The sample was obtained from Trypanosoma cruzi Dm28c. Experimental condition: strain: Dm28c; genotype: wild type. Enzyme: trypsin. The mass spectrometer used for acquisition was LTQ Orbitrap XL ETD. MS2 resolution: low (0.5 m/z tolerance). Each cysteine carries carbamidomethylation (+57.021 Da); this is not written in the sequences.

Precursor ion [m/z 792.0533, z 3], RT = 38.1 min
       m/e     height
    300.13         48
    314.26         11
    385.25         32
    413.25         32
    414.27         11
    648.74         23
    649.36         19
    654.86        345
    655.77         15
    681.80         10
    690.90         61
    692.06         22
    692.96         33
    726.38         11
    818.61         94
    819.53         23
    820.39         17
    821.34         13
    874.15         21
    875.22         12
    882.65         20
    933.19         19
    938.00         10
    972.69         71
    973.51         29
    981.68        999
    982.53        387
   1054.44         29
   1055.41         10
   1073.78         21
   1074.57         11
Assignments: b3 (300.13) | a4 (385.25) | b4 (413.25) | b4 13C (414.27) | y18(3+) (654.86) | y12(2+) (690.90) | y15(2+) (818.61) | y16(2+) (882.65) | y18-18(2+) (972.69) | y18(2+) (981.68) | y9 (1054.44) | y9 13C (1055.41) | y20(2+) (1073.78)
Candidates, best first:
1. VEAIPTQSPAPTQPHPNSDMTR | 90%
Modifications: none | Chemical formula: C100H160N30O35S | Precursor error: -0.1 ppm | Matched intensity: 72% | Bond coverage: 7 of 21 | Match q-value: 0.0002 | Protein match: ATP-dependent Clp protease subunit (TCDM_12171, V5AYJ4) | Protein positions: 68-89 | Taxon: Trypanosoma cruzi | Precursor neutral mass: 2373.138 Da | Order taken from the database: V1-E2, P5-T6, S8-A10, P11-Q13, P14-R22